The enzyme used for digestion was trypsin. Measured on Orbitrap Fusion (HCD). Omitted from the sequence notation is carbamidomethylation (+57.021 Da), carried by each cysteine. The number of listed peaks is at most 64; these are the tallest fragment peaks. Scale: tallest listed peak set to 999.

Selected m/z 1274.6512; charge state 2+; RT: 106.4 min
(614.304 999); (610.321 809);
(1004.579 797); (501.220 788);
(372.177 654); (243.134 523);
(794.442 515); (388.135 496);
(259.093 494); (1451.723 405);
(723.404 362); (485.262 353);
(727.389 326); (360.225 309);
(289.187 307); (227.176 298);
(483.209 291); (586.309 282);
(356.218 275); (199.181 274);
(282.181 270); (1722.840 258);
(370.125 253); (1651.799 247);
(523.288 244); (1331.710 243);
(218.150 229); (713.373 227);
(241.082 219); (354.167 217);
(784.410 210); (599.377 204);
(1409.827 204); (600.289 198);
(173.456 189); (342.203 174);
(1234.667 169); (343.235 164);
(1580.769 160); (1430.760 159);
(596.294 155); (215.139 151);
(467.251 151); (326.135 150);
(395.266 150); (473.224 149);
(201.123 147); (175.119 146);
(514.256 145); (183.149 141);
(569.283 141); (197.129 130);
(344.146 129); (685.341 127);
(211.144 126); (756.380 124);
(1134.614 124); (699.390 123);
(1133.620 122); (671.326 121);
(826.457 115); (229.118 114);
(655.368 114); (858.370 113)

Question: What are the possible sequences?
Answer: ILEEEIVAAEGCTEPIALSYAAAK
Assignment confidence: 0.99

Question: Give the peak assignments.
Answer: 218.150 (y2+); 289.187 (y3+); 360.225 (y4+); 523.288 (y5+); 610.321 (y6+); 723.404 (y7+); 794.442 (y8+); 1004.579 (y10+); 1133.620 (y11+); 1234.667 (y12+); 1451.723 (y14+); 1580.769 (y15+); 1651.799 (y16+); 1722.840 (y17+); 227.176 (b2+); 356.218 (b3+); 485.262 (b4+); 614.304 (b5+); 727.389 (b6+); 826.457 (b7+); 201.123 (y2-NH3+); 467.251 (b4-H2O+); 596.294 (b5-H2O+); 199.181 (a2+); 586.309 (a5+); 699.390 (a6+); 183.149 (internal-PI-CO); 211.144 (internal-PI); 215.139 (internal-LE-CO); 241.082 (internal-EE-H2O); 243.134 (internal-LE); 259.093 (internal-EE); 282.181 (internal-PIA); 342.203 (internal-EIV); 354.167 (internal-LEE-H2O); 370.125 (internal-EEE-H2O); 372.177 (internal-LEE); 388.135 (internal-EEE); 395.266 (internal-PIAL); 501.220 (internal-LEEE); 1134.614 (y11+ isotope)

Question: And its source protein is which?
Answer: UPF0597 protein FN1147 (FN1147, Q8REF9), residues 11 to 34.

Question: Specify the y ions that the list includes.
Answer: y2, y3, y4, y5, y6, y7, y8, y10, y11, y12, y14, y15, y16 and y17.

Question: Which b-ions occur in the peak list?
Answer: b2, b3, b4, b5, b6 and b7.

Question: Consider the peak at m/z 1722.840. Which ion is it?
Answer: The ion at m/z 1722.840 is y17+, corresponding to the last 17 residues (AAEGCTEPIALSYAAAK), charge 1+.